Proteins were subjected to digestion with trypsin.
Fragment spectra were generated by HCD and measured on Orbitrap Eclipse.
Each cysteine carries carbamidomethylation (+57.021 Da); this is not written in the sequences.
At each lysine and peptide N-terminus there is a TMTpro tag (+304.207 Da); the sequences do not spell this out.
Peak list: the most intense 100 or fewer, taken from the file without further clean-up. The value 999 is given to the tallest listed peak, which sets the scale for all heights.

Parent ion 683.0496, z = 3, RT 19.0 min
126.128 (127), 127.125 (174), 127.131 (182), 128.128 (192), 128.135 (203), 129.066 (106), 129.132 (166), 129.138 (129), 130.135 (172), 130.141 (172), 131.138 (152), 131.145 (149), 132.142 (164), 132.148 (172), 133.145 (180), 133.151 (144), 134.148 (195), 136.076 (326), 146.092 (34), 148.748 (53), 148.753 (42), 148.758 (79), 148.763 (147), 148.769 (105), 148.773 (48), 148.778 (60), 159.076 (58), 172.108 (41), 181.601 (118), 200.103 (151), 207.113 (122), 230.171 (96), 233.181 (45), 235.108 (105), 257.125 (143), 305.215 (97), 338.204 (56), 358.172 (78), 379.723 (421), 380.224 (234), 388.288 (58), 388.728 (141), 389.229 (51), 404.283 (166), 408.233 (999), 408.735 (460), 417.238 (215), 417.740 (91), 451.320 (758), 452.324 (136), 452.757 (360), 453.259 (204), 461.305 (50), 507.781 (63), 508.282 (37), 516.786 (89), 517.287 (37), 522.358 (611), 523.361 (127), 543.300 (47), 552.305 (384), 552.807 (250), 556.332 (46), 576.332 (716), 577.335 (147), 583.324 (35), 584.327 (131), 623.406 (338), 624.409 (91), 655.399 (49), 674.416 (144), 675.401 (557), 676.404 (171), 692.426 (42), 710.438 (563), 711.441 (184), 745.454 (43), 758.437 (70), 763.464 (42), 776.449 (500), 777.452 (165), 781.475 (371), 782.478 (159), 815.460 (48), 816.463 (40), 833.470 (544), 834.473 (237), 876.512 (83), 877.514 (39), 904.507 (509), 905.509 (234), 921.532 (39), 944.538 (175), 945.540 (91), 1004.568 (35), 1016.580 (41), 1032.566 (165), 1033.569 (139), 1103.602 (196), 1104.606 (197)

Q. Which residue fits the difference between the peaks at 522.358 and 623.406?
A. The observed gap, 101.048, agrees with the residue mass of threonine (T), 101.048.

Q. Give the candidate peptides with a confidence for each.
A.
- VGDVTGAQAYASTAK, confident, 99%

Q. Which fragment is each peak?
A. [(126.128, "tag reporter"), (127.125, "tag reporter"), (127.131, "tag reporter"), (128.128, "tag reporter"), (128.135, "tag reporter"), (129.066, "internal GA"), (129.132, "tag reporter"), (129.138, "tag reporter"), (130.135, "tag reporter"), (130.141, "tag reporter"), (131.138, "tag reporter"), (131.145, "tag reporter"), (132.142, "tag reporter"), (132.148, "tag reporter"), (133.145, "tag reporter"), (133.151, "tag reporter"), (134.148, "tag reporter"), (136.076, "immonium Y"), (159.076, "internal TG"), (172.108, "internal AQ-CO"), (200.103, "internal AQ"), (207.113, "internal AY-CO"), (235.108, "internal AY"), (257.125, "internal GAQ"), (305.215, "cleaved tag"), (358.172, "internal TGAQ"), (404.283, "b1"), (451.320, "y1"), (452.324, "y1 isotope"), (461.305, "b2"), (522.358, "y2"), (523.361, "y2 isotope"), (576.332, "b3"), (577.335, "b3 isotope"), (623.406, "y3"), (624.409, "y3 isotope"), (675.401, "b4"), (676.404, "b4 isotope"), (692.426, "y4-H2O"), (710.438, "y4"), (711.441, "y4 isotope"), (758.437, "b5-H2O"), (763.464, "y5-H2O"), (776.449, "b5"), (777.452, "b5 isotope"), (781.475, "y5"), (782.478, "y5 isotope"), (815.460, "b6-H2O"), (816.463, "b6-H2O isotope"), (833.470, "b6"), (834.473, "b6 isotope"), (876.512, "a7"), (877.514, "a7 isotope"), (904.507, "b7"), (905.509, "b7 isotope"), (944.538, "y6"), (945.540, "y6 isotope"), (1004.568, "a8"), (1032.566, "b8"), (1033.569, "b8 isotope"), (1103.602, "b9"), (1104.606, "b9 isotope")]

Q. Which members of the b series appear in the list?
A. b1, b2, b3, b4, b5, b6, b7, b8 and b9.

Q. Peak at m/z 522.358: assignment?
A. m/z 522.358 is identified as y2, representing the last 2 residues (AK), charge 1+.

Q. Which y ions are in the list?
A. y1, y2, y3, y4, y5 and y6.